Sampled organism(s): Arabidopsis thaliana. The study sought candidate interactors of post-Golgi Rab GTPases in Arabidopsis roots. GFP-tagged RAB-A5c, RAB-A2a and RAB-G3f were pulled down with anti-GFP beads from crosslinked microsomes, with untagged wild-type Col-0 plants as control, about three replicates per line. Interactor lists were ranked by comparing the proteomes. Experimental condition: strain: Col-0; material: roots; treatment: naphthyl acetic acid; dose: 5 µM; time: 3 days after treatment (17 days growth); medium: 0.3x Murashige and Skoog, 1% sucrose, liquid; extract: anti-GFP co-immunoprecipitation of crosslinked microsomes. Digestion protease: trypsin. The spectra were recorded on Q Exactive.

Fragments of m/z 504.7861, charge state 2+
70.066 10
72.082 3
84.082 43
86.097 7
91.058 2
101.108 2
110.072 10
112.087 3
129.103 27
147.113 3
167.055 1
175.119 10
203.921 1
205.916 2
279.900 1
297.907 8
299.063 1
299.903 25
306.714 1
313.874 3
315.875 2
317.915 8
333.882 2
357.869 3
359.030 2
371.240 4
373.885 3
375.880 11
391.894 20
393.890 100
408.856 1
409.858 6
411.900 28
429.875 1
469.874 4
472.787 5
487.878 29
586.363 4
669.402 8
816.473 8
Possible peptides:
  KFM[+15.9949]SKPVR 90%
PTMs: oxidation on M3
Formula: C45H77N13O11S
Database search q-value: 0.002
Measured neutral mass: 1007.558 Da
What each peak is: y1 175.119, y3 371.240, y5 586.363, y6-CH4SO 669.402, y7-CH4SO 816.473, a1 101.108, prec-CH4SO++ 472.787, Imm-P 70.066, Imm-V 72.082, Imm-K-NH3 84.082, Imm-R-NH3 112.087